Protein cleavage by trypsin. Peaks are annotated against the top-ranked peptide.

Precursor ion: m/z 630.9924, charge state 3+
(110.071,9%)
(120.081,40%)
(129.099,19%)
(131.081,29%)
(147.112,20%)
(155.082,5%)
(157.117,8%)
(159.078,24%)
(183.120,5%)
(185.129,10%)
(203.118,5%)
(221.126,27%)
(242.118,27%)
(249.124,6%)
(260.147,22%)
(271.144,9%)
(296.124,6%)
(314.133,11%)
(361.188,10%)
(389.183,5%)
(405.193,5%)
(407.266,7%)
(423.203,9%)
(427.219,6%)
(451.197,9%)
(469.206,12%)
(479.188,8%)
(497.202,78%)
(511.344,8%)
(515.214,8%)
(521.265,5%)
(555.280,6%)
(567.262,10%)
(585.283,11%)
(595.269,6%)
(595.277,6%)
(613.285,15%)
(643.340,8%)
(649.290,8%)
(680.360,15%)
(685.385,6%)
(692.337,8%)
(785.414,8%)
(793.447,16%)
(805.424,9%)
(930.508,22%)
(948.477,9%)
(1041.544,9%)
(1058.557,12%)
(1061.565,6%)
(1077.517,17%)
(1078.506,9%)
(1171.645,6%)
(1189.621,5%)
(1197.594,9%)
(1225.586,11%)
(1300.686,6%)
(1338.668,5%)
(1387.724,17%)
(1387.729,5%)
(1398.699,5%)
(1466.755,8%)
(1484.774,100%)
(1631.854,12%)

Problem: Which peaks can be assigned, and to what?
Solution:
ion	m/z
y1+ +K	147.112
y3+ +FL	407.266
y6+ +ASD	680.360
y7+ +L	793.447
y8+ +H	930.508
y9+ +Q	1058.557
y10+ +I	1171.645
y11+ +E	1300.686
y12+ +S	1387.724
y13+ +P	1484.774
y14+ +F	1631.854
b2+ +SA	159.078
y9-NH3+	1041.544
y9-NH3++	521.265
y13-H2O+	1466.755
b3-H2O+	242.118
b4-H2O+	389.183
a2+	131.081
int LA	185.129
int TF	249.124
int PSE-H2O	296.124
int PSE	314.133
int PSEI	427.219
int PSEIQ	555.280
int PSEIQH	692.337
imm(H)	110.071
imm(F)	120.081

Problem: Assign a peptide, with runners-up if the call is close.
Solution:
1. SATFPSEIQHLASDFLK (0.99)

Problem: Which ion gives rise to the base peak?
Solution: m/z 1484.774: y13+, the last 13 residues (PSEIQHLASDFLK), charge 1+.

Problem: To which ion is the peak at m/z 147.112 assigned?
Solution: The peak at m/z 147.112 is the ion y1+, which here means the last residue (K), charge 1+.

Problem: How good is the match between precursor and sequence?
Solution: We calculate m/z 630.9914, so the error is +1.6 ppm.

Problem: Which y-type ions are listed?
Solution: y1, y3, y6, y7, y8, y9, y10, y11, y12, y13 and y14.